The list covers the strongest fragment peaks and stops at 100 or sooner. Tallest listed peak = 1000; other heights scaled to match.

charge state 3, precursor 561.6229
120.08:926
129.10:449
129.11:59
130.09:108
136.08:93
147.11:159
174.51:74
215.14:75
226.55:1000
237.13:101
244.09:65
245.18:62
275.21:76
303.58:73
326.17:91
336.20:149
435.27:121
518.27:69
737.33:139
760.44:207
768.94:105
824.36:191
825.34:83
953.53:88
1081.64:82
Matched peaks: R immonium 129.11, b2 237.13, b3 336.20, b4 435.27, y6 737.33, b7 760.44, y7 824.36
ID: VHVVPLDVSSEQSMR
Match probability: 90%
Calculated mass: 1681.8458 Da; Precursor mass error: +0.7 ppm; Share of listed intensity explained: 21%; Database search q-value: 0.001; Observed mass: 1681.847 Da

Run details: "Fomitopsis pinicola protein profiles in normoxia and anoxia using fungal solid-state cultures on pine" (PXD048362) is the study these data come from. Species of origin: Fomitopsis pinicola. Proteolytic enzyme: trypsin. The mass spectrometer used for acquisition was Orbitrap Exploris 480.